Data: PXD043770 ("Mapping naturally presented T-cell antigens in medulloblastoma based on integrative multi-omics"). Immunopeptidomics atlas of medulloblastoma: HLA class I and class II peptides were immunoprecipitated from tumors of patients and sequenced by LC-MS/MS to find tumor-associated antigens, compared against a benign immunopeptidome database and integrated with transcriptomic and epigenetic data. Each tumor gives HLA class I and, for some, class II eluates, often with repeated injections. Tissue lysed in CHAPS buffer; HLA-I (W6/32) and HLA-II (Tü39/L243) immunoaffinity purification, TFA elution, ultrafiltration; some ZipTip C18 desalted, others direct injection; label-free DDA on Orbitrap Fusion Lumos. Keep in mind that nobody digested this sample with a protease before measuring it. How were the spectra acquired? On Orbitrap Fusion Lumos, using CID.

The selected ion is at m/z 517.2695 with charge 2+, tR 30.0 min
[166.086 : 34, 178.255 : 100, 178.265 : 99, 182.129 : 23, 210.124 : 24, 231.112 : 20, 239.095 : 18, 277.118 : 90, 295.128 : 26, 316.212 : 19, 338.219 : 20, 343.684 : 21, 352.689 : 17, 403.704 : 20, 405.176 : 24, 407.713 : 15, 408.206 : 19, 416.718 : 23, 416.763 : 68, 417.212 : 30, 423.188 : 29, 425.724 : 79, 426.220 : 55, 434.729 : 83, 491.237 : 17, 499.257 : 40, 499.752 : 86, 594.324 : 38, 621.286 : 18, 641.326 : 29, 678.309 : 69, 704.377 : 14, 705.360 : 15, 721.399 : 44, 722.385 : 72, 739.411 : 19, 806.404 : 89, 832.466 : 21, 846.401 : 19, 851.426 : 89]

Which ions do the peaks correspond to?
166.086 y1+; 210.124 b2-H2O+; 277.118 y2-H2O+; 295.128 y2+; 338.219 b3-H2O+; 403.704 y7++; 405.176 y3-H2O+; 423.188 y3+; 425.724 b8-H2O++; 426.220 b8-NH3++; 434.729 b8++; 594.324 b6-NH3+; 621.286 y5+; 678.309 y6+; 721.399 b7-H2O+; 722.385 b7-NH3+; 739.411 b7+; 806.404 y7+; 851.426 b8-NH3+

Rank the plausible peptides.
QVKGPTQEF
Confidence in the match: high, 99%
Not ruled out: none found

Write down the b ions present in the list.
b7 and b8.

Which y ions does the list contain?
y1, y2, y3, y5, y6 and y7.

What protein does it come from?
Alpha-2-macroglobulin (A2M, P01023), residues 106 to 114 (shared; other genes: 1).

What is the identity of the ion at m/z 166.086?
Assignment for m/z 166.086: y1+, i.e. the last residue (F), charge 1+.